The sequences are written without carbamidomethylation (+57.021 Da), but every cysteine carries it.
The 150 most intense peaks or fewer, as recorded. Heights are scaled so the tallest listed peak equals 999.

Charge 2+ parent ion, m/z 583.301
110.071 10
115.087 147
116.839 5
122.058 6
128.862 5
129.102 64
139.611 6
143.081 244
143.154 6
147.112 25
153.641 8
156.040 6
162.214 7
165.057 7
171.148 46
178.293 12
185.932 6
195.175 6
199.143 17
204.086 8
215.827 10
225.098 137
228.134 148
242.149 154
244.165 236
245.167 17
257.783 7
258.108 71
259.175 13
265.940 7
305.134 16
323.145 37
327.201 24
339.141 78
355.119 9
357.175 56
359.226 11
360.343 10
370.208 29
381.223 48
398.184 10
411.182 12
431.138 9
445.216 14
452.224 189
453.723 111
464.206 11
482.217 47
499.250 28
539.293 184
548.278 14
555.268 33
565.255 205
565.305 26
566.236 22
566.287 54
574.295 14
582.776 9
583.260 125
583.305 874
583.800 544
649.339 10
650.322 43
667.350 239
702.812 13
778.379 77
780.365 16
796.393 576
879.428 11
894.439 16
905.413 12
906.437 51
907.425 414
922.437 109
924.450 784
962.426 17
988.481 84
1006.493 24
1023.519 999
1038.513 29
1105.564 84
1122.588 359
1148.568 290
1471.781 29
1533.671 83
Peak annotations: y1 +K at 147.11 | y2 +P at 244.17 | y3 +H at 381.22 | y5 +GT at 539.29 | y6 +Q at 667.35 | y7 +E at 796.39 | y8 +Q at 924.45 | y9 +V at 1023.52 | b1 +[Carbamyl]-V at 143.08 | b2 +V at 242.15 | b3 +Q at 370.21 | b4 +E at 499.25 | b8 at 922.44 | y1-18 at 129.10 | y6-18 at 649.34 | y6-17 at 650.32 | y7-18 at 778.38 | y8-18 at 906.44 | y8-17 at 907.43 | y8-18(2+) at 453.72 | y9-17 at 1006.49 | b8-17 at 905.41 | a1 at 115.09 | a8 at 894.44 | parent-18(2+) at 574.30 | internal VQ at 228.13 | internal QE at 258.11 | internal VQE at 357.18 | H immonium at 110.07 | y2+i at 245.17
Top candidate: [Carbamyl]-VVQEQGTHPK
How sure: 0.65
Other possibilities: something unlisted (0.35)

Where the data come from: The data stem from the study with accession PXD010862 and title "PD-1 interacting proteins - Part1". Origin (species): Mus musculus. Experimental condition: material: CD4+ effector T cells; extract: Strep-Tactin affinity purification of PD-1 complexes. Enzyme used for proteolysis: trypsin. Source instrument: Orbitrap Fusion Lumos. Charge deconvolution was applied to those fragments whose charge was readable.